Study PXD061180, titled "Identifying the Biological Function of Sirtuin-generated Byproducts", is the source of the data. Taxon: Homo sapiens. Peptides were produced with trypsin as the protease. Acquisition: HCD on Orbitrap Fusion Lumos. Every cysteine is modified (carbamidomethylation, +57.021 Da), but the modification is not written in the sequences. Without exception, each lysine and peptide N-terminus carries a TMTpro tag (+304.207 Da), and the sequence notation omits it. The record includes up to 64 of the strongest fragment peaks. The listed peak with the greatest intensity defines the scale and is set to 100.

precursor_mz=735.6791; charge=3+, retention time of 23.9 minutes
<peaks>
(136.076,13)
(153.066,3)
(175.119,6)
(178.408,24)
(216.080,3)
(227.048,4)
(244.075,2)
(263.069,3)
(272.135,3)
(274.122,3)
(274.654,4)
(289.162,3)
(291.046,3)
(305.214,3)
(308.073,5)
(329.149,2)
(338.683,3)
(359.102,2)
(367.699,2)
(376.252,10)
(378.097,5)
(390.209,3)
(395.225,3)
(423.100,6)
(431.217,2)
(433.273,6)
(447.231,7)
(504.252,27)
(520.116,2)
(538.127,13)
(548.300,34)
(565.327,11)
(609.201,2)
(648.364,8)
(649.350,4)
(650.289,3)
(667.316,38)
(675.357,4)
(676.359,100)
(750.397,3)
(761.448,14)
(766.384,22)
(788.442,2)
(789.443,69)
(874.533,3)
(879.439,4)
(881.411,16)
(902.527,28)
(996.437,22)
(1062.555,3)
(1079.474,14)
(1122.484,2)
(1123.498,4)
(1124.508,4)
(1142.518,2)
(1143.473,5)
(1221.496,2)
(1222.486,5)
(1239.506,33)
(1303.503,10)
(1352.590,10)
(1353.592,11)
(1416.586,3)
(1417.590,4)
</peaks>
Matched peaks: 676.359 is b4+ | 789.443 is b5+ | 667.316 is y6+ | 548.300 is b3+ | 1239.506 is y11-CH4SO+ | 902.527 is b6+ | 504.252 is y5+ | 996.437 is y9+ | 766.384 is y7+ | 881.411 is y8+ | 1079.474 is y10-CH4SO+ | 761.448 is a5+ | 136.076 is imm(Y) | 538.127 is internal-CM(ox)DD | 1353.592 is y12-CH4SO+ M+1 | 1303.503 is y11+ | 376.252 is b1+ | 1352.590 is y12-CH4SO+ | 648.364 is a4+ | 447.231 is y4+ | 423.100 is internal-CM(ox)D | 433.273 is b2+ | 175.119 is y1+ | 1143.473 is y10+ | 378.097 is internal-M(ox)DD | 308.073 is internal-CM(ox) | 1417.590 is y12+ M+1 | 274.122 is internal-IC | 289.162 is y2+ | 1416.586 is y12+ | 263.069 is internal-M(ox)D | 650.289 is y6-NH3+ | 1062.555 is b7+ | 272.135 is y2-NH3+ | 874.533 is a6+ | 305.214 is tag ion | 390.209 is y3+
Possible peptides:
1. AGDQIICM(ox)DDVYGGTNR: high
Modified residues: oxidation on M8; Chemical formula: C84[13C]7H146N24[15N]2O33S2; Calculated mass: 2204.0163 Da; Precursor mass error: -0.4 ppm; Backbone bonds with an ion: 16 of 16; Protein's organism: Homo sapiens; Measured neutral mass: 2204.015 Da